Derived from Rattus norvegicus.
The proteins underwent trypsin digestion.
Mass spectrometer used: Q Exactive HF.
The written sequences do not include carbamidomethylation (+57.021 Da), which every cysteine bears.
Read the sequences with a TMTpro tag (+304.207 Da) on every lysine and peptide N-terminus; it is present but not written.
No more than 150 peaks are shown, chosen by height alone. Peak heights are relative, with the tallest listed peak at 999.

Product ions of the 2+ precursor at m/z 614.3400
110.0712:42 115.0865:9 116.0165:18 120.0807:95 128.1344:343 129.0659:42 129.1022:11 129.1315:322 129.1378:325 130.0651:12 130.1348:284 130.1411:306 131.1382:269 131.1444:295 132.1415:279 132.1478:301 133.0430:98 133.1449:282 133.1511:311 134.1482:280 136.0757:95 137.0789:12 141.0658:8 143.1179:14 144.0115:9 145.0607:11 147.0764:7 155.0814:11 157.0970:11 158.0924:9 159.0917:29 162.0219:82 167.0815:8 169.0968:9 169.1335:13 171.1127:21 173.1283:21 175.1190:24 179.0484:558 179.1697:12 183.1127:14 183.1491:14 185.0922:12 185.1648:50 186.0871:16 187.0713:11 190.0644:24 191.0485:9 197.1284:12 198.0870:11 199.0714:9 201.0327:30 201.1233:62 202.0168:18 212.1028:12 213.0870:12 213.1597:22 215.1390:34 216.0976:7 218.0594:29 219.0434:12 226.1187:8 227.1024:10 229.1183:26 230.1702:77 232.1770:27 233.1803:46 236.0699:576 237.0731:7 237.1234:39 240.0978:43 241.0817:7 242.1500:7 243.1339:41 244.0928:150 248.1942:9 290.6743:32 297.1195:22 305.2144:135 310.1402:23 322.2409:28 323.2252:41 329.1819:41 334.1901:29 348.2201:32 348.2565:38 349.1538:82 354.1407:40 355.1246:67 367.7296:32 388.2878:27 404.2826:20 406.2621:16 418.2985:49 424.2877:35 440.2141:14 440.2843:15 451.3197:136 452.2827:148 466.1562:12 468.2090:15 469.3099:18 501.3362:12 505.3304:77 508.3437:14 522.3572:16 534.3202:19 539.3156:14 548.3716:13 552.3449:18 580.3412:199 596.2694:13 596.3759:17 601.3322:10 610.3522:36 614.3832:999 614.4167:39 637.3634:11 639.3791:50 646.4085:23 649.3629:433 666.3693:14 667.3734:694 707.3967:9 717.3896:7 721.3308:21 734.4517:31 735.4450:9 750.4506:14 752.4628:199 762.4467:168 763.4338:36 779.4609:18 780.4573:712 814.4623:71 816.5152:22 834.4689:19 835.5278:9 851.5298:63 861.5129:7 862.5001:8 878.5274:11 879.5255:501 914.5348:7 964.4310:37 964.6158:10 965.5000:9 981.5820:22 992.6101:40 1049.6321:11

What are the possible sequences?
FQSIVIGC (0.99)

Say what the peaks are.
[(120.08, "Imm-F"), (128.13, "tag reporter"), (129.13, "tag reporter"), (129.14, "tag reporter"), (130.13, "tag reporter"), (130.14, "tag reporter"), (131.14, "tag reporter"), (131.14, "tag reporter"), (132.14, "tag reporter"), (132.15, "tag reporter"), (133.04, "Imm-C(cam)"), (133.14, "tag reporter"), (133.15, "tag reporter"), (134.15, "tag reporter"), (143.12, "int. IG-CO"), (171.11, "int. IG"), (173.13, "int. SI-CO"), (179.05, "y1"), (183.11, "int. SI-H2O"), (185.16, "int. IV-CO"), (198.09, "int. QS-H2O"), (201.12, "int. SI"), (213.16, "int. IV"), (216.10, "int. QS"), (218.06, "y2-H2O"), (236.07, "y2"), (237.07, "y2 13C"), (305.21, "cleaved tag"), (329.18, "int. QSI"), (349.15, "y3"), (424.29, "a1"), (452.28, "b1"), (552.34, "a2"), (580.34, "b2"), (639.38, "a3"), (649.36, "b3-H2O"), (667.37, "b3"), (752.46, "a4"), (762.45, "b4-H2O"), (763.43, "b4-NH3"), (780.46, "b4"), (851.53, "a5"), (861.51, "b5-H2O"), (862.50, "b5-NH3"), (879.53, "b5"), (964.62, "a6"), (992.61, "b6"), (1049.63, "b7")]

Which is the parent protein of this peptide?
BAG cochaperone 2 (Bag2, A0ABK0LSR0), residues 158 to 165; the same sequence is also encoded elsewhere (other genes: 1).